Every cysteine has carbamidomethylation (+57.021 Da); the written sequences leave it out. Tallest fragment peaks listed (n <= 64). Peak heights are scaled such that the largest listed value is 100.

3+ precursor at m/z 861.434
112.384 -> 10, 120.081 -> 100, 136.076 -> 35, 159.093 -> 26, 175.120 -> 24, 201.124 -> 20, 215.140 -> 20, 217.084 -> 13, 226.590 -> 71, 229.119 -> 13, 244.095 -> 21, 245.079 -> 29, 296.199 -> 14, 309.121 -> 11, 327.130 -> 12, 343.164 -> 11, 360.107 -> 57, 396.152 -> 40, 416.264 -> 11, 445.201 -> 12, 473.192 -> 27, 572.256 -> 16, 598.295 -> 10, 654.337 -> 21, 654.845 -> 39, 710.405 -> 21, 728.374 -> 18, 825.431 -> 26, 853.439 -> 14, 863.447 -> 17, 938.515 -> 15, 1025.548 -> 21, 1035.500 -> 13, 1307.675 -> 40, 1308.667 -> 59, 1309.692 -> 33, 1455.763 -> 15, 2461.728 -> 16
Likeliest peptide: DEDIVTLVDQFPGQSIDFFGALR, probability 0.99
PTMs: none | Formula: C117H176N28O38 | Calculated monoisotopic mass: 2581.2700 Da | Matched intensity: 58% | Bonds covered: 11 of 22 | Measured neutral mass: 2581.280 Da | Order not fixed by the main ion series: D1-E2, T6-F11, P12-Q14, G20-L22
Ions assigned:
- y1, 175.120
- y4, 416.264
- y6, 710.405
- y7, 825.431
- y8, 938.515
- y9, 1025.548
- y12, 1307.675
- y12++, 654.337
- b2, 245.079
- b3, 360.107
- b4, 473.192
- b5, 572.256
- a2, 217.084
- internal VT, 201.124
- internal TL, 215.140
- internal DI, 229.119
- internal DQ, 244.095
- internal VDQ, 343.164
- imm(F), 120.081
- y12 isotope, 1308.667

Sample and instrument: The sample was obtained from Arabidopsis thaliana. Protein cleavage by trypsin. Acquisition details: instrument Orbitrap Exploris 240, fragmentation HCD.